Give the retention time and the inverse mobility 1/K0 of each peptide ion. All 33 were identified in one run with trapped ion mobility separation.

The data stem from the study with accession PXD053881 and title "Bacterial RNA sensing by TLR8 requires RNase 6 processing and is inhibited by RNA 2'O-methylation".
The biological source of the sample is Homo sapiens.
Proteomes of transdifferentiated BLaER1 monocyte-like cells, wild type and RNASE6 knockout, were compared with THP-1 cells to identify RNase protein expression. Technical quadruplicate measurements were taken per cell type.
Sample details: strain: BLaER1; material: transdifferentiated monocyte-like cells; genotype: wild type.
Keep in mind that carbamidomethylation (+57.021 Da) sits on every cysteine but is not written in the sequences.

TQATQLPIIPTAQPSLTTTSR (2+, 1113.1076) RT 70.7 min; 1/K0 = 1.242
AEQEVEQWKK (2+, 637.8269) RT 11.3 min; 1/K0 = 0.913
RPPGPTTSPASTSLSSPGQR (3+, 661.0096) RT 21.5 min; 1/K0 = 0.848
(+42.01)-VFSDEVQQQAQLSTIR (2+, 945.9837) RT 73.9 min; 1/K0 = 1.129
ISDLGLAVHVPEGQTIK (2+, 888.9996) RT 61.7 min; 1/K0 = 1.189
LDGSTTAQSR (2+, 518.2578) RT 6.0 min; 1/K0 = 0.844
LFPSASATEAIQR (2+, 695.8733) RT 47.8 min; 1/K0 = 0.979
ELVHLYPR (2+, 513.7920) RT 32.8 min; 1/K0 = 0.904
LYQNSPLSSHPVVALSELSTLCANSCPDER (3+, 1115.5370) RT 79.3 min; 1/K0 = 1.070
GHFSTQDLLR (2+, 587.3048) RT 35.1 min; 1/K0 = 0.901
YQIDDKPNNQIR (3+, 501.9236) RT 19.4 min; 1/K0 = 0.809
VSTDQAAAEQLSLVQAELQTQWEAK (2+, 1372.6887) RT 87.5 min; 1/K0 = 1.364
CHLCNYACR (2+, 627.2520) RT 9.7 min; 1/K0 = 0.924
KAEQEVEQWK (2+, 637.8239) RT 13.0 min; 1/K0 = 0.918
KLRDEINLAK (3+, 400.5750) RT 16.2 min; 1/K0 = 0.734
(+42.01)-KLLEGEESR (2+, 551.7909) RT 18.2 min; 1/K0 = 0.913
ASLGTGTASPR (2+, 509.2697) RT 10.0 min; 1/K0 = 0.880
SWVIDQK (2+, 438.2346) RT 29.1 min; 1/K0 = 0.803
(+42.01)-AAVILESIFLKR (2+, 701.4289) RT 95.3 min; 1/K0 = 1.012
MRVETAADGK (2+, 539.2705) RT 7.0 min; 1/K0 = 0.863
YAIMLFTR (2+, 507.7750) RT 69.6 min; 1/K0 = 0.853
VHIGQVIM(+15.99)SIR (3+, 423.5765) RT 44.8 min; 1/K0 = 0.745
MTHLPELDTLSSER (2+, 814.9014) RT 54.2 min; 1/K0 = 1.059
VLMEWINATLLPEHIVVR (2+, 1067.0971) RT 88.1 min; 1/K0 = 1.285
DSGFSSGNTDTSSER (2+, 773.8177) RT 11.3 min; 1/K0 = 0.978
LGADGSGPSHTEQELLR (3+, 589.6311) RT 34.7 min; 1/K0 = 0.820
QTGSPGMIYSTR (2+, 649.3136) RT 25.7 min; 1/K0 = 0.922
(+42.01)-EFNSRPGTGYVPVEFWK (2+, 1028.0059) RT 69.2 min; 1/K0 = 1.187
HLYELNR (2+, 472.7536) RT 14.2 min; 1/K0 = 0.831
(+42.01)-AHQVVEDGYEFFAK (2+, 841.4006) RT 65.6 min; 1/K0 = 1.070
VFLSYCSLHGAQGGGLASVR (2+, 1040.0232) RT 60.7 min; 1/K0 = 1.231
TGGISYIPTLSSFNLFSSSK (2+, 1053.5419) RT 89.5 min; 1/K0 = 1.211
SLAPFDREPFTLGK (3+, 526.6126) RT 67.2 min; 1/K0 = 0.757